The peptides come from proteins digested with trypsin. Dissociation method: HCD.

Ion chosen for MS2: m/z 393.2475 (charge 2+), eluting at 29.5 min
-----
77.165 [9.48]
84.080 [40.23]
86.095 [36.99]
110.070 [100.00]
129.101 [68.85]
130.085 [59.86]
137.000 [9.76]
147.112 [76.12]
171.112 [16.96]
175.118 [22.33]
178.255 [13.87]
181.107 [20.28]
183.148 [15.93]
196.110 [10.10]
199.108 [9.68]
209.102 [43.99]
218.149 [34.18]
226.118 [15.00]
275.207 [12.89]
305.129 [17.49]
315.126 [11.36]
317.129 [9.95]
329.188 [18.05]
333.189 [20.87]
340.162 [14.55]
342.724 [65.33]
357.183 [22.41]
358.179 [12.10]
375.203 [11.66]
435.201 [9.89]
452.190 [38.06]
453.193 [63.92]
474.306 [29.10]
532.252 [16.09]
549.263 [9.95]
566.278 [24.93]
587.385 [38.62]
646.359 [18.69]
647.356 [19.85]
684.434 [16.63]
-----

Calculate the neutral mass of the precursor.
Result 784.480 Da; calc: (m/z − 1.00728) × 2.

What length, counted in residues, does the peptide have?
7 amino acid residues.

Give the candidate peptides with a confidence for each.
TPLAQKK
Chance of being right: 95%

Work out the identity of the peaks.
147.112 y1; 275.207 y2; 474.306 y4; 587.385 y5; 684.434 y6; 342.724 y6^2+; 199.108 b2; 129.101 y1-H2O; 130.085 y1-NH3; 171.112 a2; 84.080 imm. K-NH3; 86.095 imm. L/I

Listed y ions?
y1, y2, y4, y5 and y6.